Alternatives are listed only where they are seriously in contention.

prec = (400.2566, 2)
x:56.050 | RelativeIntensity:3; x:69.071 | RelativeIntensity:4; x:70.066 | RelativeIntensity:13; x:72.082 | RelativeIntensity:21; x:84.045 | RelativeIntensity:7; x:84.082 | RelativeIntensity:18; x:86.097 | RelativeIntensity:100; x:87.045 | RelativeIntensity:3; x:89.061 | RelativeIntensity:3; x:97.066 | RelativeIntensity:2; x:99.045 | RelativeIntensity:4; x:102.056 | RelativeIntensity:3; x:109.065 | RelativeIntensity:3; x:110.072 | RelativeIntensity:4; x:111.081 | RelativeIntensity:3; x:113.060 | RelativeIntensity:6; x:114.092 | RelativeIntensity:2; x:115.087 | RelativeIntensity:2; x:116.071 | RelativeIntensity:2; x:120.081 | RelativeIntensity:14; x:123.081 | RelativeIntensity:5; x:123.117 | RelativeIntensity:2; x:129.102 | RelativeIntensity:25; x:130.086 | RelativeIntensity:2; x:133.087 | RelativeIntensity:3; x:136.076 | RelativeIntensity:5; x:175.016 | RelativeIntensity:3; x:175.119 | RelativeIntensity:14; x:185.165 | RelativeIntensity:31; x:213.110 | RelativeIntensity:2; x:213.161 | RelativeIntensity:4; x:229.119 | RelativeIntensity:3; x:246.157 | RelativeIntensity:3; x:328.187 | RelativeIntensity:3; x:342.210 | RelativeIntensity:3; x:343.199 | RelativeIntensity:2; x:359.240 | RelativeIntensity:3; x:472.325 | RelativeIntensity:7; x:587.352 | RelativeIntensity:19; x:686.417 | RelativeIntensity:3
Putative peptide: IVDILAR
Match probability: 99%
Modified residues: none | Monoisotopic mass: 798.4963 Da | Matched intensity: 58% | Bond coverage: 6 of 6 | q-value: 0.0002 | From protein: Adenylosuccinate synthetase (purA, A0A0K2GHK8) | Position in protein: 19-25 | Residues the ladder does not order: none
Labelled peaks: y1 at 175.119; y2 at 246.157; y3 at 359.240; y4 at 472.325; y5 at 587.352; y6 at 686.417; b2 at 213.161; b3 at 328.187; a2 at 185.165; int. DI at 229.119; V immonium at 72.082; L/I immonium at 86.097

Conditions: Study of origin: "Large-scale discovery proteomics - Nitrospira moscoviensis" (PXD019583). Sample organism: Nitrospira moscoviensis. Sample conditions: strain: M-1; genome: NZ_CP011801.1; material: cells; medium: NOB mineral salts medium with nitrite; setting: membrane bioreactor, steady state; extract: membrane protein fraction (DDM solubilised). The proteins underwent trypsin digestion. Instrument: Q Exactive.